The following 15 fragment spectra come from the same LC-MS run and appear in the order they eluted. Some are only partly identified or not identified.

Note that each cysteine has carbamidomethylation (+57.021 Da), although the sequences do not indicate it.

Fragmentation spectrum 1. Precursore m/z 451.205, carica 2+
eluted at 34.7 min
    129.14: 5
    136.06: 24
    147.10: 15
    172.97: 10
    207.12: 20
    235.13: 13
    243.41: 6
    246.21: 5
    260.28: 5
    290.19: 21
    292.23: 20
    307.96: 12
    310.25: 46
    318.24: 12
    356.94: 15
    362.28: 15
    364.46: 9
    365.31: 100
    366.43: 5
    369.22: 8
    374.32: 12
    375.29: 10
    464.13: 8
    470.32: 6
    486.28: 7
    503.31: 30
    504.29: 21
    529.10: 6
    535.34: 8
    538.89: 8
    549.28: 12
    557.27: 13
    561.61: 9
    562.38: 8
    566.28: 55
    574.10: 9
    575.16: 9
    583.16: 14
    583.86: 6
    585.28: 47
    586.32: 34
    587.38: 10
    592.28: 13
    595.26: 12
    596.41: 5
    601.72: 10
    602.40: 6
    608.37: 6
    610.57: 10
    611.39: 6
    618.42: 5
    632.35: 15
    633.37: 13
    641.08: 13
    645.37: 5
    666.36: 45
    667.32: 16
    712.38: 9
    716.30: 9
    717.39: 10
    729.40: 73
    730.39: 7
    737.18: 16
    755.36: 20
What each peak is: 147.10 y1 +K; 310.25 y2 +Y; 566.28 y5 +QGA; 729.40 y6 +Y; 365.31 y6++; 172.97 b2 +GD; 464.13 b4 +YQ; 592.28 b6 +GA; 755.36 b7 +Y; 129.14 y1-H2O; 292.23 y2-H2O; 549.28 y5-NH3; 712.38 y6-NH3; 318.24 b3-H2O; 503.31 b5-H2O; 136.06 imm(Y); 730.39 y6 isotope
Shortlist:
#1 GDYQGAYK (75%)
#2 anything else (25%)

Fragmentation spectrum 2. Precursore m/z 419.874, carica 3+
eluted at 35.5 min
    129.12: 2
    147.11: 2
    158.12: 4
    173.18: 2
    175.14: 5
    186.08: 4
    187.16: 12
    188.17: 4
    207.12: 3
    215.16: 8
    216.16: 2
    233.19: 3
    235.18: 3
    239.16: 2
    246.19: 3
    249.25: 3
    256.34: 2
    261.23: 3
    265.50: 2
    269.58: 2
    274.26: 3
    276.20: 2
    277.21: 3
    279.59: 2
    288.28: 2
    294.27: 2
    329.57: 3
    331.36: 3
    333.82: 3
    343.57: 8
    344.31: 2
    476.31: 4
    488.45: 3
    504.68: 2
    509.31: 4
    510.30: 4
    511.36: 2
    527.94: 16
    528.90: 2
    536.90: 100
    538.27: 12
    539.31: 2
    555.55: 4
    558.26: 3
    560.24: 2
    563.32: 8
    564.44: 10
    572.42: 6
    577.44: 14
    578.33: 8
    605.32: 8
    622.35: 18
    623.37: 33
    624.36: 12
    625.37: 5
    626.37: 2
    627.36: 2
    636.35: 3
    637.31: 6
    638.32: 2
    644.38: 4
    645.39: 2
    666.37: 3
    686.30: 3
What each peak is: nothing assigned
Shortlist: unidentified

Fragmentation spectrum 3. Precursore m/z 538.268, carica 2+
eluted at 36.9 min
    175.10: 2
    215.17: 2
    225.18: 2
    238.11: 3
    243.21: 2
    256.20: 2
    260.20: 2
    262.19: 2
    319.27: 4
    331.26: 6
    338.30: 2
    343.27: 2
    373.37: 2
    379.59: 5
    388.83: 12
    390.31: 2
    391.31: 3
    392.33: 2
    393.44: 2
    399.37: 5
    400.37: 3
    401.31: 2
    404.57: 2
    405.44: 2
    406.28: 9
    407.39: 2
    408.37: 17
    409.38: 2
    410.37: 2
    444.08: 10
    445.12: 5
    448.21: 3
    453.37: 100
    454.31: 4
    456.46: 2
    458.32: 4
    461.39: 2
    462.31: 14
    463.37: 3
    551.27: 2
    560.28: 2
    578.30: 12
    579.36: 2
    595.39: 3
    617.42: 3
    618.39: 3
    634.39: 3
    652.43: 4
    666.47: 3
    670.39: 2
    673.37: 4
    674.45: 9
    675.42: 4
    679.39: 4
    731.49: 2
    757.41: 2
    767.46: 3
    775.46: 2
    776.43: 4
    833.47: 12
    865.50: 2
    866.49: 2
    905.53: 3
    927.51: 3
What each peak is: 262.19 y2 +DK; 319.27 y3 +G; 406.28 y4 +S; 578.30 y6 +AT; 679.39 y7 +T; 776.43 y8 +P; 388.83 y8++; 833.47 y9 +G; 243.21 b2 +EL; 670.39 b7; 757.41 b8 +S; 560.28 y6-H2O; 408.37 y9-H2O++; 225.18 b2-H2O; 551.27 b6-H2O; 652.43 b7-H2O; 407.39 y4 isotope; 579.36 y6 isotope
Shortlist:
#1 ELGPTATSGDK (95%)
Calculated monoisotopic mass: 1074.5193 Da; Protein match: Putative dimethyladenosine transferase (Bd0447, Q6MQL8); Location: 173-183

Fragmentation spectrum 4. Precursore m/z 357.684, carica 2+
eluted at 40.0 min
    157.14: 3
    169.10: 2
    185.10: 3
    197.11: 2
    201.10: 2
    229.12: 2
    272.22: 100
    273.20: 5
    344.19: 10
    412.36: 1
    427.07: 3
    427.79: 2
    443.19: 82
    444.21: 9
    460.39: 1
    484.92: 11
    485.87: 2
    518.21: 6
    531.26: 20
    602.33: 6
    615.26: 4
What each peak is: nothing assigned
Shortlist: no peptide assigned

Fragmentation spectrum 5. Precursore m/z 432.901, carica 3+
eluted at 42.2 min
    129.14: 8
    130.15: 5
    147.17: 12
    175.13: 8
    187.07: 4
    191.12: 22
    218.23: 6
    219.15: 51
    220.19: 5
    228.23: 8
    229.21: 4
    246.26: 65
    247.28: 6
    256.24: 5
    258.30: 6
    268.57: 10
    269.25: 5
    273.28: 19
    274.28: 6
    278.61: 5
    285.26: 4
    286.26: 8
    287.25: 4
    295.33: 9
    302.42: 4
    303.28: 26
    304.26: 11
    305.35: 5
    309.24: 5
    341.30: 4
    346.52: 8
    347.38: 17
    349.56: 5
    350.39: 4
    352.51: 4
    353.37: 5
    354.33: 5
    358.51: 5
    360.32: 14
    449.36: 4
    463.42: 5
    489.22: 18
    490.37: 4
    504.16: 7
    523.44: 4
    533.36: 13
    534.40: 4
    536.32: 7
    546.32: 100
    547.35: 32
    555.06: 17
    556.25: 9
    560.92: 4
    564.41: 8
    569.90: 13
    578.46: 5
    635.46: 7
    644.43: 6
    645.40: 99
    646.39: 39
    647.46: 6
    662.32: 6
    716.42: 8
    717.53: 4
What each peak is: nothing assigned
Shortlist: no reliable match

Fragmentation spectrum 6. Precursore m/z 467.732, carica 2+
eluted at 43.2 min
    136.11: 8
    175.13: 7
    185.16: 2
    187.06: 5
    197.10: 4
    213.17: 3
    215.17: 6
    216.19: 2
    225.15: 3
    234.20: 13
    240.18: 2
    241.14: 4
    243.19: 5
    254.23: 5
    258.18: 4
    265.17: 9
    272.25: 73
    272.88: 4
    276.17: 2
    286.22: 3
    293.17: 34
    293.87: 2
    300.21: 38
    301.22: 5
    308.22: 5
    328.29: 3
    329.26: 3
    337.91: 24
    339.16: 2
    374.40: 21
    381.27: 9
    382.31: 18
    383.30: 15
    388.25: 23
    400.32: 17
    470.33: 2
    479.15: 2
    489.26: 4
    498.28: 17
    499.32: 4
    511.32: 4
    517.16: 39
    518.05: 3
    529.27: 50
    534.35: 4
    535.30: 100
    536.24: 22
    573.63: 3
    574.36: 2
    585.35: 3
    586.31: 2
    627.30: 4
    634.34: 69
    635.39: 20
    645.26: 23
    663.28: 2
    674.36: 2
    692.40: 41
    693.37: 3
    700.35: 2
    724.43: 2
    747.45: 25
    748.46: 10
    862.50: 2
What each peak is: 175.13 y1 +R; 272.25 y2 +P; 400.32 y3 +Q; 529.27 y4 +E; 265.17 y4++; 692.40 y5 +Y; 243.19 b2 +EI; 535.30 b4 +YE; 663.28 b5 +Q; 254.23 y2-H2O; 382.31 y3-H2O; 511.32 y4-H2O; 674.36 y5-H2O; 337.91 y5-H2O++; 225.15 b2-H2O; 388.25 b3-H2O; 645.26 b5-H2O; 215.17 a2; 136.11 imm(Y); 536.24 b4 isotope; 693.37 y5 isotope
Shortlist:
#1 EIYEQPR (85%)
#2 anything else (15%)
Calculated monoisotopic mass: 933.4556 Da; Protein match: Glutamine--fructose-6-phosphate aminotransferase [isomerizing] (glmS, A0A1Z3N4T2); Location: 255-261

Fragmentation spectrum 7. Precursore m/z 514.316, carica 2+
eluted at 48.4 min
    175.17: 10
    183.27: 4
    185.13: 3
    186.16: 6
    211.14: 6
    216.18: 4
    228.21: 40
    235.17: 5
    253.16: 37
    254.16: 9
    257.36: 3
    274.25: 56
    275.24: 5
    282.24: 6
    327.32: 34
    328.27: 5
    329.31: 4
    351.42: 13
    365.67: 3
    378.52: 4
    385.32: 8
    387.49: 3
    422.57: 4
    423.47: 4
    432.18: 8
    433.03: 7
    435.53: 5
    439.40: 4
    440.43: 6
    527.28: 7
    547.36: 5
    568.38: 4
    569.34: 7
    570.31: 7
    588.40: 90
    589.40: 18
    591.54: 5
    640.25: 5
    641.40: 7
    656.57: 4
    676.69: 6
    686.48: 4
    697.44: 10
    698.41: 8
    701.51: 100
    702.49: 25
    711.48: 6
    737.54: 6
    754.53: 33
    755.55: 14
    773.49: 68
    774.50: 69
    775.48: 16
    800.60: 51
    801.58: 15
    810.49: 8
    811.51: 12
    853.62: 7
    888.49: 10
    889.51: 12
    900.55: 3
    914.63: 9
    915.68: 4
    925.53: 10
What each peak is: nothing assigned
Shortlist: no peptide assigned

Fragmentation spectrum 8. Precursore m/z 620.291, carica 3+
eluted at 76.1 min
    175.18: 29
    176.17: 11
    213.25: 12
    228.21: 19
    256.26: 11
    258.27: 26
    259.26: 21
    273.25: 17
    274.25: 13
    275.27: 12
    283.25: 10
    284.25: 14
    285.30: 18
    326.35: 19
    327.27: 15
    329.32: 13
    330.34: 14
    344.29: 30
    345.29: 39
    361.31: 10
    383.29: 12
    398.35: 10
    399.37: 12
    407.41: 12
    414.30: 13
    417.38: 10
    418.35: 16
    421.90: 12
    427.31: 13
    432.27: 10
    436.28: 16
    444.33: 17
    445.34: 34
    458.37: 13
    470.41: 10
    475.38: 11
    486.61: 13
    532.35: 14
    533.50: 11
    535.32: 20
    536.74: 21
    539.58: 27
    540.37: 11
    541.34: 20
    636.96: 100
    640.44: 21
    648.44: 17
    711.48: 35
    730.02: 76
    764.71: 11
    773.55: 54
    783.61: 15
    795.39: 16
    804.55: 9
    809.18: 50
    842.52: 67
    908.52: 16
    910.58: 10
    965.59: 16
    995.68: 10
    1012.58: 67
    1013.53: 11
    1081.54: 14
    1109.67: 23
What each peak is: nothing assigned
Shortlist: not identified

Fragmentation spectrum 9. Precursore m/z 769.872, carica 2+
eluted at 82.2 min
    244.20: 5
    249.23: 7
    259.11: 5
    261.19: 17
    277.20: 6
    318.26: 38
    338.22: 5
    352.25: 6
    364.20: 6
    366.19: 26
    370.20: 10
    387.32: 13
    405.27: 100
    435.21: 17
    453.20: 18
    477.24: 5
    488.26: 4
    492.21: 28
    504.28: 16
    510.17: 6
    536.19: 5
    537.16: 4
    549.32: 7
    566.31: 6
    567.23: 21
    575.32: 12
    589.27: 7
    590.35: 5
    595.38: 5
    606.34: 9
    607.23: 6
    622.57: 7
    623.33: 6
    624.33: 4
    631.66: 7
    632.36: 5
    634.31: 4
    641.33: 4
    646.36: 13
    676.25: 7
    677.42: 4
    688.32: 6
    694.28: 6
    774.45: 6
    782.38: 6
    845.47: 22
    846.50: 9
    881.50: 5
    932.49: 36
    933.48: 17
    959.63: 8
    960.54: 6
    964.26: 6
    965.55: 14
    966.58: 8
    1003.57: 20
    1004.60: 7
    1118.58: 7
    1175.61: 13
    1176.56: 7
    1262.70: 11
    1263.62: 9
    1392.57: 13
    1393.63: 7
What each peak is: nothing assigned
Shortlist: unknown

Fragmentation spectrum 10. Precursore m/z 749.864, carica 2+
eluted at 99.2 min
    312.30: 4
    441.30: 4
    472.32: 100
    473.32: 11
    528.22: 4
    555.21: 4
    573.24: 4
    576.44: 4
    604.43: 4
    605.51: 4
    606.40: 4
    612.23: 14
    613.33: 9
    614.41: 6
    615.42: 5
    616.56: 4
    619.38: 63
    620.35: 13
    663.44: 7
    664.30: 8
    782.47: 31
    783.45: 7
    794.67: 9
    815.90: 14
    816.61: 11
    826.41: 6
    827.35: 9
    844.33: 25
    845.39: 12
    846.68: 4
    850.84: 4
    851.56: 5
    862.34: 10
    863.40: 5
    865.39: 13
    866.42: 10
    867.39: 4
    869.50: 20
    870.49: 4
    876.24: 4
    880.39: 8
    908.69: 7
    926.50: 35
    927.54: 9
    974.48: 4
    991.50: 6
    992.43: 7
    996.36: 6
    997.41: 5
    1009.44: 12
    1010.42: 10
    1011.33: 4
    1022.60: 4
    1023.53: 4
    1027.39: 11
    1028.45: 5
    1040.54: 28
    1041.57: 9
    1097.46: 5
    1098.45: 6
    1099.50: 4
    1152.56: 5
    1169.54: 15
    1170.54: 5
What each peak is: nothing assigned
Shortlist: no peptide assigned

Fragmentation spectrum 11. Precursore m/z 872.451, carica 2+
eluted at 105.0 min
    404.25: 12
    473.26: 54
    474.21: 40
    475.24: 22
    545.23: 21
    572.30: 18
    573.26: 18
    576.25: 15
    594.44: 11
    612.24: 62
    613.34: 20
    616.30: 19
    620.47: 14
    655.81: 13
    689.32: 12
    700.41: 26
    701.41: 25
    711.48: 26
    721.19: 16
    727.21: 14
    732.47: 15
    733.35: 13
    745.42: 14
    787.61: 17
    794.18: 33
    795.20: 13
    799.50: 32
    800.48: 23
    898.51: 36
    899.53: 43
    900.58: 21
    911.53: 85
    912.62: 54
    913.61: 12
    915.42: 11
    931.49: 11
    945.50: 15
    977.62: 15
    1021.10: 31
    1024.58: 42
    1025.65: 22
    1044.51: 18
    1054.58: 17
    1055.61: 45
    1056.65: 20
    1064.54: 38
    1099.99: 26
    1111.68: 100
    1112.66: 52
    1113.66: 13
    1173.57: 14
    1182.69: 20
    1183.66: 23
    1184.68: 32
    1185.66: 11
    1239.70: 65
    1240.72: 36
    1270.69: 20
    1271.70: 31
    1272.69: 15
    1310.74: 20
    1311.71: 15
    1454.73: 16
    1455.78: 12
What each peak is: nothing assigned
Shortlist: no peptide assigned

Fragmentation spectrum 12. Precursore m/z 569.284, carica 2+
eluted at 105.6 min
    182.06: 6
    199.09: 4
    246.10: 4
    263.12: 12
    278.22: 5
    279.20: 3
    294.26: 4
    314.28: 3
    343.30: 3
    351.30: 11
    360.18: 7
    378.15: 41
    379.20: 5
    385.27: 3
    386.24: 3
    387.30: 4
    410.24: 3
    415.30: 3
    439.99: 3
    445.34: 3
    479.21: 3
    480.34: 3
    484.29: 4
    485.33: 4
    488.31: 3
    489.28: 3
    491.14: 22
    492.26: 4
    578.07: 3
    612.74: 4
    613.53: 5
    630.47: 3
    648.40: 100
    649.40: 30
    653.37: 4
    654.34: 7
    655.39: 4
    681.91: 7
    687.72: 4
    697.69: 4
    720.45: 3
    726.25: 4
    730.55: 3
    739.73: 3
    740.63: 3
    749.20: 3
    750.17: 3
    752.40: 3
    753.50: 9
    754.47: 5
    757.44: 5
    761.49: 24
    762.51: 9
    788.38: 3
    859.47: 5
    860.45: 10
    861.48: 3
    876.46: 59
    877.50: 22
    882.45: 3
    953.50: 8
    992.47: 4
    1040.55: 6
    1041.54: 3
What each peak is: nothing assigned
Shortlist: not identified

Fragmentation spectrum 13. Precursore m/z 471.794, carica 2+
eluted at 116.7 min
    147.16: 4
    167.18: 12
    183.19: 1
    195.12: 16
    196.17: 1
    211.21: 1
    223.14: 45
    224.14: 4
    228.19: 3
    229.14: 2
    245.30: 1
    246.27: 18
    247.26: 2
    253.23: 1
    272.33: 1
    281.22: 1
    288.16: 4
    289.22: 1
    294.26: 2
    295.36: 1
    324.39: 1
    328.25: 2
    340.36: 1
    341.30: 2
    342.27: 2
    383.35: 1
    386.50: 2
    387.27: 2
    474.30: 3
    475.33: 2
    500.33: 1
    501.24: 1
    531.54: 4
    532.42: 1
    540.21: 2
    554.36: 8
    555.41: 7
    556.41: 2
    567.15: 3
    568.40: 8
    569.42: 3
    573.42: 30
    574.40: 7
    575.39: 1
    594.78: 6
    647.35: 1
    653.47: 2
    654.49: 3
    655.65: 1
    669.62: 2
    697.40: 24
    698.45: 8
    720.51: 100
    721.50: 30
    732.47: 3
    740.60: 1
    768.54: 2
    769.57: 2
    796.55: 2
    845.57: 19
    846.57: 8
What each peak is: nothing assigned
Shortlist: no reliable match

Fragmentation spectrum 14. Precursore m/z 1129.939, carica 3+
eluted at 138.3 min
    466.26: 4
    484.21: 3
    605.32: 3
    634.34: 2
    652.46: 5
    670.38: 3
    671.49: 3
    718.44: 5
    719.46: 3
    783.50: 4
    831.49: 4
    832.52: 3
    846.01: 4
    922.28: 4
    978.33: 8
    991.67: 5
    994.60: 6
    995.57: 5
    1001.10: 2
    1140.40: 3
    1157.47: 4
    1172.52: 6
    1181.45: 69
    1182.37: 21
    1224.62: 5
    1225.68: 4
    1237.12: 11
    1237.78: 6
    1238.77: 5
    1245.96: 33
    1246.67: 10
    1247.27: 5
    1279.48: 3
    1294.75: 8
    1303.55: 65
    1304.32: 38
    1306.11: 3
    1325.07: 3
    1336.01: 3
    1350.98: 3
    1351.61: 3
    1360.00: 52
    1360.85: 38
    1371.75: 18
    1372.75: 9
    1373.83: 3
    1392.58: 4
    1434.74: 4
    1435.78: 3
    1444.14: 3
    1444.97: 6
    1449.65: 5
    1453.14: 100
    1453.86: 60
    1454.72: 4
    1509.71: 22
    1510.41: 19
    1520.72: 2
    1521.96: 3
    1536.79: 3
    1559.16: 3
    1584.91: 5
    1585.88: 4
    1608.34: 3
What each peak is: nothing assigned
Shortlist: no peptide assigned

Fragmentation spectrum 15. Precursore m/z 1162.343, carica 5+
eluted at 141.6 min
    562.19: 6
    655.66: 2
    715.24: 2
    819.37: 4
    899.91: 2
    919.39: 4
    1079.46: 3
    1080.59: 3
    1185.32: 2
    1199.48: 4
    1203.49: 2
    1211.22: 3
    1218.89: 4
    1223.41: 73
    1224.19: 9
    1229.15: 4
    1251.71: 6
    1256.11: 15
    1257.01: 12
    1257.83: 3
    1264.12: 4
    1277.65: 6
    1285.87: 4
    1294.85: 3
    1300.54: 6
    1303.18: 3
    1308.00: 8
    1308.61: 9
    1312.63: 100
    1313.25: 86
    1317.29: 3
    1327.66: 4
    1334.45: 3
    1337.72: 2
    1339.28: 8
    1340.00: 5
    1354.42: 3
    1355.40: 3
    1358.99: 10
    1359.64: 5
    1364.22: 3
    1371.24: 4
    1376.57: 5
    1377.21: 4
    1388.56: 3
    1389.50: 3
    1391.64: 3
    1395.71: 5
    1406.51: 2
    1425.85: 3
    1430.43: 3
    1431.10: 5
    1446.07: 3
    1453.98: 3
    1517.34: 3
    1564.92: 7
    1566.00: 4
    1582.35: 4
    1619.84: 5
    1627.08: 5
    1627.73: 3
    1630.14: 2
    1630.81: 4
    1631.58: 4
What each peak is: nothing assigned
Shortlist: no peptide assigned

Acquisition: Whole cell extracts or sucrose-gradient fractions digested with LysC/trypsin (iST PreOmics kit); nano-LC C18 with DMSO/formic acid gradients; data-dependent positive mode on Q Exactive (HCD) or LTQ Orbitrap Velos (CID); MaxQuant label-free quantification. Experimental condition: organism: Bdellovibrio bacteriovorus; material: cells; extract: sucrose gradient top fraction (soluble cytosolic proteins); method: LTQ Orbitrap Velos, CID, 120 min stepped gradient. Enzyme used for proteolysis: trypsin. Tandem mass spectra were obtained by CID. Low-resolution MS/MS; allow 0.5 m/z on fragment masses.